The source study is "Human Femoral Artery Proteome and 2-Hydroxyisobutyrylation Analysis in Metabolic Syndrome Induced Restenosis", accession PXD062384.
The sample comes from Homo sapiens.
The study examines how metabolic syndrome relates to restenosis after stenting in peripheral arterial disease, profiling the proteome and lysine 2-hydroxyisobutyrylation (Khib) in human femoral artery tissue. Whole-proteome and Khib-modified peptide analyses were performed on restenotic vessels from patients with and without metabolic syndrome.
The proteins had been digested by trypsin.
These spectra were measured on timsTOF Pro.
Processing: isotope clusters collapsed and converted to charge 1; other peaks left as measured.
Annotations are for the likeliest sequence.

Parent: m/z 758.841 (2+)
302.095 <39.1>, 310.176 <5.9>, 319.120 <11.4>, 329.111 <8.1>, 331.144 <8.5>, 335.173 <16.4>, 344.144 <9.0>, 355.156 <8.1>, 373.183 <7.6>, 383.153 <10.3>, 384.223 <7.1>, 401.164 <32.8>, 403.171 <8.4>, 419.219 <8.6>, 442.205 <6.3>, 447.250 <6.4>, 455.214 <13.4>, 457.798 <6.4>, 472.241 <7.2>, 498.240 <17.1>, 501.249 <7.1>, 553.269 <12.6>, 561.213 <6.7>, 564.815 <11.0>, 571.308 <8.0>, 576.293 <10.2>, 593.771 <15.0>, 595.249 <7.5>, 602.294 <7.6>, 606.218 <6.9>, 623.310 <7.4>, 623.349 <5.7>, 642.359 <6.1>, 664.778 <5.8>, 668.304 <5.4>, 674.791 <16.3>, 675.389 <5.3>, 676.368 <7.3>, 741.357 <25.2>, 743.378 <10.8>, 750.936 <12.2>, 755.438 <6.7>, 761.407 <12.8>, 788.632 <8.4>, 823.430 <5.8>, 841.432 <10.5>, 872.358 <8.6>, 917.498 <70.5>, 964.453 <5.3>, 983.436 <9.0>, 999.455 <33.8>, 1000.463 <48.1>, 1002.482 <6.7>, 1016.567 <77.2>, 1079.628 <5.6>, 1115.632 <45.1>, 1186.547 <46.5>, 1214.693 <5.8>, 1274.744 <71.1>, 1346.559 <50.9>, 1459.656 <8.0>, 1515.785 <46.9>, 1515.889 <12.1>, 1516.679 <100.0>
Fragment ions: 335.173: y3, 498.240: y4, 741.357: y6, 1000.463: y8, 1186.547: y9, 593.771: y9^2, 1346.559: y10, 1459.656: y11, 331.144: b3, 983.436: y8-NH3, 664.778: y10-H2O^2, 1516.679: precursor, 561.213: internal-WC(+57.02)VD, 606.218: internal-C(+57.02)WC(+57.02)V
Interpretation: GIC(+57.02)WC(+57.02)VDKYGMK [very strong, 99%]
PTMs: carbamidomethylation on C3 and carbamidomethylation on C5; Formula: C66H101N17O18S3; Calculated mass: 1515.6673 Da; Intensity explained: 32%; Backbone bonds with an ion: 7 of 11; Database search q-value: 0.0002; Protein's organism: Homo sapiens; Precursor neutral mass: 1515.667 Da; Order not shown by the fragments: C5-V6, D7-K8, G10-K12